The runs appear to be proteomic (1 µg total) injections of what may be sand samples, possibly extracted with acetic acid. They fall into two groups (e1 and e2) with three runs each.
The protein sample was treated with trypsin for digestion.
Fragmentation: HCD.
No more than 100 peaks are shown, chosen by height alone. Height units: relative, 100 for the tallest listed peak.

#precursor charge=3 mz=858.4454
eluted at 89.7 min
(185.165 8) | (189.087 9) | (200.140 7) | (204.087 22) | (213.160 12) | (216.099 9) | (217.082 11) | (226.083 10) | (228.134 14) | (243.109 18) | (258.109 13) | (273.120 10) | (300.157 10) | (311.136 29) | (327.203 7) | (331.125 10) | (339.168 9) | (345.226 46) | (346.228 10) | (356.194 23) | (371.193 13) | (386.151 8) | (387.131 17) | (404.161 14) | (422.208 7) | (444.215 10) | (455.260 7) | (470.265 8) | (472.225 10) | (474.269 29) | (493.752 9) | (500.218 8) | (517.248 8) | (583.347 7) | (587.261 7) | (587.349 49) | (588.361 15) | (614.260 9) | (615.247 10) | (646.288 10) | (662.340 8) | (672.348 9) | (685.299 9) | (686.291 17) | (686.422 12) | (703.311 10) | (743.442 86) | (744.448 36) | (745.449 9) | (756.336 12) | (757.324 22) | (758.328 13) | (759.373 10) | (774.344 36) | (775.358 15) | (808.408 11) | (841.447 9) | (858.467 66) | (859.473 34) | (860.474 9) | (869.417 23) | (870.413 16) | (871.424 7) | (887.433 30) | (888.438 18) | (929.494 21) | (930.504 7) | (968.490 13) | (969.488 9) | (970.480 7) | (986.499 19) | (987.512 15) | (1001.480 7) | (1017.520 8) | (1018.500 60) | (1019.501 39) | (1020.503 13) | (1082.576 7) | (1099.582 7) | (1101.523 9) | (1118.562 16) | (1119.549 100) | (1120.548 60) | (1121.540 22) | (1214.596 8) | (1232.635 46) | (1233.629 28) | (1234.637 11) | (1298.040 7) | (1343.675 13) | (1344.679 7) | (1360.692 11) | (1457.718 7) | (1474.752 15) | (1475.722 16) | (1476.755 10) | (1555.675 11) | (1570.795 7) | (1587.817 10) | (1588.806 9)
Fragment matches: y(3) +GIR = 345.226, y(4) +E = 474.269, y(5) +L = 587.349, y(6) +V = 686.422, y(7) +G = 743.442, y(9) +C(+57.02)N(+0.98) = 1018.500, y(10) +T = 1119.549, y(11) +L = 1232.635, y(12) +Q = 1360.692, y(13) +N = 1474.752, y(14) +L = 1587.817, b(2) +QS = 216.099, b(3) +G = 273.120, b(4) +M = 404.161, b(5) +I = 517.248, b(7) +DA = 703.311, b(8) +A = 774.344, b(9) +L = 887.433, b(10) +V = 986.499, b(11) +L = 1099.582, y(8)-NH3 = 841.447, y(9)-NH3 = 1001.480, y(12)-NH3 = 1343.675, y(13)-NH3 = 1457.718, y(14)-NH3 = 1570.795, b(4)-H2O = 386.151, b(4)-NH3 = 387.131, b(5)-NH3 = 500.218, b(6)-H2O = 614.260, b(6)-NH3 = 615.247, b(7)-H2O = 685.299, b(7)-NH3 = 686.291, b(8)-H2O = 756.336, b(8)-NH3 = 757.324, b(9)-H2O = 869.417, b(10)-H2O = 968.490, int(LV-CO) = 185.165, int(LN-CO) = 200.140, int(LV) = 213.160, int(LN) = 228.134, int(NQ) = 243.109, int(DAA) = 258.109, int(IDA) = 300.157, int(VLN) = 327.203, int(LNQ) = 356.194, int(IDAA) = 371.193, int(VLNQ) = 455.260, y(3)+i = 346.228, y(7)+i = 744.448, y(7)+2i = 745.449, b(8)-NH3+i = 758.328, b(9)-H2O+i = 870.413, b(9)-H2O+2i = 871.424, b(9)+i = 888.438, b(10)-H2O+i = 969.488, y(9)+i = 1019.501, y(9)+2i = 1020.503, y(10)+i = 1120.548, y(11)+i = 1233.629, y(11)+2i = 1234.637, y(12)-NH3+i = 1344.679
ID: QSGMIDAALVLNQLTC(+57.02)N(+0.98)GVLEGIR (confidence 99%)
Modifications: carbamidomethylation on C16 and deamidation on N17
Chemical formula: C108H185N31O37S2
Error: +6.0 ppm
Intensity explained: 70%
Cleavages seen: 18 of 23
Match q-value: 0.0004
Stretches of unproven order: Q1-S2, D6-A7, C16-N17, G22-R24